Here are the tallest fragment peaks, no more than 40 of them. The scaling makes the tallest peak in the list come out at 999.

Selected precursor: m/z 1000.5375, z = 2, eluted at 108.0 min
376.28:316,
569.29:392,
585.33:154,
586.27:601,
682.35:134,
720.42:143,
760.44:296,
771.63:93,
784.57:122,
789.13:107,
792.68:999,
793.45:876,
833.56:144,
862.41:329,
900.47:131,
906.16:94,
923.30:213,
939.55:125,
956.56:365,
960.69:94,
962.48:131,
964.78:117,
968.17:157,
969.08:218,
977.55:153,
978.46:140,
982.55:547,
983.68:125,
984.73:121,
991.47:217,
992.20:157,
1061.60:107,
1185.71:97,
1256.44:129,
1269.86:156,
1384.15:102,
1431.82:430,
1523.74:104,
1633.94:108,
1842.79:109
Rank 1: [TMT6plex]-HSDLQEVENEITK[TMT6plex]
How sure: near certain
Molecular formula: C80[13C]8H144N20[15N]2O30
Theoretical neutral mass: 1999.0628 Da
Precursor mass error: -1.2 ppm
Intensity explained: 24%
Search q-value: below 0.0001
Protein: Protein HEG homolog 1 (HEG1, Q9ULI3)
Measured neutral mass: 1999.060 Da
Stretches of unproven order: S2-D3, Q5-E6, N9-I11
Annotation:
y1: 376.28
b3: 569.29
b4: 682.35
y5: 833.56
b6: 939.55
y6: 962.48
precursor-H2O^2: 991.47
y7: 1061.60
y10: 1431.82
b11: 1523.74
y12: 1633.94

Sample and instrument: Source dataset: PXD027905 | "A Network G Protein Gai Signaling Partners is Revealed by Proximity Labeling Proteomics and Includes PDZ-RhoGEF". organism=Homo sapiens. Cleavage enzyme: trypsin. Fragmentation: CID; instrument: Orbitrap Fusion. Expect fragment mass errors of up to 0.5 m/z.